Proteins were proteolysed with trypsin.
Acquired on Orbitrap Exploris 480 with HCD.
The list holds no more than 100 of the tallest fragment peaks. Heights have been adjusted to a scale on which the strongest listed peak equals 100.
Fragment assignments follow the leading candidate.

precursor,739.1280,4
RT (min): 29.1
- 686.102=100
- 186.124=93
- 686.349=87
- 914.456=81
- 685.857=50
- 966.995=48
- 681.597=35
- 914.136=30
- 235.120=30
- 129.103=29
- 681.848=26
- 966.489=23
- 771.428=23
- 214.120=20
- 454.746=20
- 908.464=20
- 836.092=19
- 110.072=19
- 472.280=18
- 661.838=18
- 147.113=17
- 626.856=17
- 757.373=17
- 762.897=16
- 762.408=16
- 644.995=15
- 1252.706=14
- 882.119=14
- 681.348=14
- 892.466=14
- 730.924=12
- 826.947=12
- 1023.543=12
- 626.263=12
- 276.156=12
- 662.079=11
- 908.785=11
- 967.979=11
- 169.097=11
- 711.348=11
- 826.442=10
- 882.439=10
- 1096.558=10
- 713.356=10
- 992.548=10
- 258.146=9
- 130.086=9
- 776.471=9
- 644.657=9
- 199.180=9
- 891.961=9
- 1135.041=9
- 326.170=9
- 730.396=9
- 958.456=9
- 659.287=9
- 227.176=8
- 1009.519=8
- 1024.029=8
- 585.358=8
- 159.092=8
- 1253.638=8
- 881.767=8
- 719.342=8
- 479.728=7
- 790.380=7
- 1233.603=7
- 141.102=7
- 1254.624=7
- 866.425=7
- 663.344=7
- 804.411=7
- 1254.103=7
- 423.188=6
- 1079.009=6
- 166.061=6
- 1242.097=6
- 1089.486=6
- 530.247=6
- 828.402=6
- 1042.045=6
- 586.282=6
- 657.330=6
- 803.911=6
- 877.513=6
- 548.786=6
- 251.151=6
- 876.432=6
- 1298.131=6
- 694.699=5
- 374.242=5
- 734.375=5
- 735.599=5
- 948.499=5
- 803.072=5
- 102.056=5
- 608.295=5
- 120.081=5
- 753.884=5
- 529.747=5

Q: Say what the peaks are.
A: 147.113 (y1); 276.156 (y2); 472.280 (y4); 585.358 (y5); 771.428 (y7); 454.746 (y8²⁺); 1009.519 (y9); 1096.558 (y10); 548.786 (y10²⁺); 762.408 (y14²⁺); 826.442 (y15²⁺); 891.961 (y16²⁺); 948.499 (y17²⁺); 694.699 (y18³⁺); 1253.638 (y22²⁺); 836.092 (y22³⁺); 881.767 (y23³⁺); 914.136 (y24³⁺); 214.120 (b2); 529.747 (b9²⁺); 586.282 (b10²⁺); 790.380 (b21³⁺); 129.103 (y1-H2O); 130.086 (y1-NH3); 258.146 (y2-H2O); 753.884 (y14-NH3²⁺); 186.124 (a2); 326.170 (PVE internal); 530.247 (PHTGH internal); 659.287 (PHTGHE internal); 102.056 (immonium E); 110.072 (immonium H); 159.092 (immonium W); 826.947 (y15²⁺ 13C); 892.466 (y16²⁺ 13C)

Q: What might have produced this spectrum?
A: NVPHTGHEWLMKGAWLSTHGELPVEK
Certainty: almost certain, 99%
Other candidates: -

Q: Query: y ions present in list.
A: y1, y2, y4, y5, y7, y8, y9, y10, y14, y15, y16, y17, y18, y22, y23 and y24.